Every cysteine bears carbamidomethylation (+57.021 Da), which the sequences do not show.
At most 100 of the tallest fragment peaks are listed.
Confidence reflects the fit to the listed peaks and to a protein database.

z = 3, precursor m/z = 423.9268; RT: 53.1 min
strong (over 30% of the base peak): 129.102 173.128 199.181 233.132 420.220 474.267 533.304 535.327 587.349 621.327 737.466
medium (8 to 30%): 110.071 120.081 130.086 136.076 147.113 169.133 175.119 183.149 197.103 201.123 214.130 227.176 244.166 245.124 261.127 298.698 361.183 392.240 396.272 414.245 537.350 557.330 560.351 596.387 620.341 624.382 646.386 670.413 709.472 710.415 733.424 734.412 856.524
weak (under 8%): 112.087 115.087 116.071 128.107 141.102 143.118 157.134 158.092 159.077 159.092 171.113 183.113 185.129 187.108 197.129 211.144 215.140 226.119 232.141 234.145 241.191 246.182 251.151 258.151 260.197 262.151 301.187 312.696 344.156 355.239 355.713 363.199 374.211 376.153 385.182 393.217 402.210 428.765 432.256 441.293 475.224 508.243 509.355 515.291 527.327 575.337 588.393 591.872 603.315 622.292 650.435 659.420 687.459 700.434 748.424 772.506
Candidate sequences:
1. SLGRPILLGTSR (near certain)
Theoretical neutral mass: 1268.7565 Da
Intensity explained: 42%
Order not shown by the fragments: G3-R4, P5-I6
Peak annotations: imm(R-17) (112.09), y1-17 (158.09), a2 (173.13), y1 (175.12), b2-18 (183.11), b2 (201.12), y2-17 (245.12), y5-18(2+) (258.15), y2 (262.15), b6(2+) (312.70), y3 (363.20), y4-18 (402.21), b4 (414.25), y4 (420.22), y8(2+) (428.77), y5-18 (515.29), y5 (533.30), y10(2+) (535.33), y11(2+) (591.87), a6 (596.39), b6 (624.38), y6 (646.39), a7 (709.47), b7 (737.47), y8 (856.52)

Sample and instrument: The sample was digested using trypsin. Run on Orbitrap Exploris 480, fragmented with HCD.